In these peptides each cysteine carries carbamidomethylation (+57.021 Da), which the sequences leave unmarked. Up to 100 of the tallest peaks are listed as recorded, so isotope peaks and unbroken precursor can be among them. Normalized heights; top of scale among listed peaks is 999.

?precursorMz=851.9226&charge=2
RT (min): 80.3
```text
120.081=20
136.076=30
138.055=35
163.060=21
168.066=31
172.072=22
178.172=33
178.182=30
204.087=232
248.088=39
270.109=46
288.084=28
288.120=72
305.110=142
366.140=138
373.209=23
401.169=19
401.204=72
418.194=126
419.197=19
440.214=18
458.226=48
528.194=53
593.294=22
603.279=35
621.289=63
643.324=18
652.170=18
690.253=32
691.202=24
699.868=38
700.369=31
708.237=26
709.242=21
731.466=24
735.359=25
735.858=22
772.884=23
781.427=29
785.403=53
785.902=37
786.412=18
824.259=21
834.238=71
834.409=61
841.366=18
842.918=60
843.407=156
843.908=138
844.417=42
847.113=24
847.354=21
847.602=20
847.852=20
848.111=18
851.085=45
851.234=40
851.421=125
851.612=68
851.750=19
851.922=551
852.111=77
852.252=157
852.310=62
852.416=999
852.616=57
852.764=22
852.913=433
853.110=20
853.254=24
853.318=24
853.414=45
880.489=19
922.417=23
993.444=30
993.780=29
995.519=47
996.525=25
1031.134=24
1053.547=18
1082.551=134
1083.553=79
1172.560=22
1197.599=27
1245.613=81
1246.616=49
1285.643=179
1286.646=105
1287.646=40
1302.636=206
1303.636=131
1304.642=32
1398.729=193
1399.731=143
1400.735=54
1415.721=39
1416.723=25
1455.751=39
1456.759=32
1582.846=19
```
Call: ASELGYSDVHLLLGND
Confidence: confident
PTMs: none
Formula: C74H115N19O27
Intensity explained: 52%
Precursor neutral mass: 1701.831 Da
Stretches of unproven order: A1-S2, H10-L11
Assigned peaks: Imm-Y = 136.08, int. GN = 172.07, y2 = 248.09, b3-H2O = 270.11, y3-NH3 = 288.08, b3 = 288.12, y3 = 305.11, a4 = 373.21, y4-NH3 = 401.17, b4 = 401.20, y4 = 418.19, y4 isotope = 419.20, b5-H2O = 440.21, b5 = 458.23, a6 = 593.29, b6-H2O = 603.28, b6 = 621.29, b12++ = 643.32, b13++ = 699.87, b13++ isotope = 700.37, y14++ = 772.88, y7 = 781.43, b15++ = 785.40, b15++ isotope = 785.90, precursor-H2O++ = 842.92, precursor-NH3++ = 843.41, precursor-NH3++ isotope = 843.91, precursor-NH3++ 2nd isotope = 844.42, precursor++ = 851.92, y8 = 880.49, b9 = 922.42, y9 = 995.52, y9 isotope = 996.53, y10 = 1082.55, y10 isotope = 1083.55, b11 = 1172.56, y11 = 1245.61, y11 isotope = 1246.62, b12 = 1285.64, b12 isotope = 1286.65, b12 2nd isotope = 1287.65, y12 = 1302.64, y12 isotope = 1303.64, y12 2nd isotope = 1304.64, b13 = 1398.73, b13 isotope = 1399.73, b13 2nd isotope = 1400.74, y13 = 1415.72, y13 isotope = 1416.72, b14 = 1455.75, b14 isotope = 1456.76

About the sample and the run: Proteolytic enzyme: trypsin. Measured on Orbitrap Fusion Lumos (HCD).